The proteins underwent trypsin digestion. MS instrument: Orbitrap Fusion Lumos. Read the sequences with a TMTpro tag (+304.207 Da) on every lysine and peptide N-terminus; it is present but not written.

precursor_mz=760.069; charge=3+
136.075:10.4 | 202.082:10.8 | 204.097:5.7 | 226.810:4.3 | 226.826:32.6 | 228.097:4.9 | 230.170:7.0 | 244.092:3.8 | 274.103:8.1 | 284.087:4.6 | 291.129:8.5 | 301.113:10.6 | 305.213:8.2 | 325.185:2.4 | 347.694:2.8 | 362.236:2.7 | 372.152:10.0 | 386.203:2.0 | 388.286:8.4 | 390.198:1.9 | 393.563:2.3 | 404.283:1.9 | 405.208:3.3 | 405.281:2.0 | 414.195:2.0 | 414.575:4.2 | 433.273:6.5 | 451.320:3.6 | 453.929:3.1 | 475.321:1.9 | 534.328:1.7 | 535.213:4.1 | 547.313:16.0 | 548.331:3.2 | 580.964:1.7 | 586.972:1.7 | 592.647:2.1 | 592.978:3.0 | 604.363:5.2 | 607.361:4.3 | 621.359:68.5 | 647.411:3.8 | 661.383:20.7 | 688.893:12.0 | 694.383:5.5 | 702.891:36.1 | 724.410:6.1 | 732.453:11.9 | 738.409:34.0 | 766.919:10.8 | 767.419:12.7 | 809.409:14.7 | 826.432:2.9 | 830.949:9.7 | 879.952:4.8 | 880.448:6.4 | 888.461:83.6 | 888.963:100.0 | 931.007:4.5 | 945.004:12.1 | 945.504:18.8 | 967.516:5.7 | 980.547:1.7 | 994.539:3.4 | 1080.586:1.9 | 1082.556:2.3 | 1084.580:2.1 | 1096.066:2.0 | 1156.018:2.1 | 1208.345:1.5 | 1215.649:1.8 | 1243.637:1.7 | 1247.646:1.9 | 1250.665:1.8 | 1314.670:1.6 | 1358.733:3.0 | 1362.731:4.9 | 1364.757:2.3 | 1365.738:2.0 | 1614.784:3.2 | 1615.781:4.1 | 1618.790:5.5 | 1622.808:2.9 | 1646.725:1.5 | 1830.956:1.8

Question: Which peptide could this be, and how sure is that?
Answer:
  GANFDKYAGQDIVSNA	99%

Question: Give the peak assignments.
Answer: 888.963 b11++ isotope, 888.461 b11++, 621.359 b6++, 702.891 b7++, 738.409 b8++, 945.504 b12++ isotope, 547.313 b3, 809.409 b5, 767.419 b9++ isotope, 945.004 b12++, 766.919 b9++, 202.082 internal SN, 301.113 internal GQD, 136.075 Y immonium, 372.152 internal AGQD, 830.949 b10++, 291.129 y3, 305.213 tag ion, 274.103 y3-NH3, 433.273 b2, 880.448 b11-NH3++ isotope, 204.097 y2, 694.383 b4, 879.952 b11-NH3++, 244.092 internal QD, 994.539 b13++, 362.236 b1, 414.195 internal GQDI, 405.281 a2, 390.198 y4

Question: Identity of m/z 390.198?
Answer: m/z 390.198 is y4: the last 4 residues (VSNA), charge 1+.

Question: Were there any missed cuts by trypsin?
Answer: 1 missed, following K6.

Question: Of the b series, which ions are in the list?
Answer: b1, b2, b3, b4, b5, b6, b7, b8, b9, b10, b11, b12 and b13.

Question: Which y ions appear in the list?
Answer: y2, y3 and y4.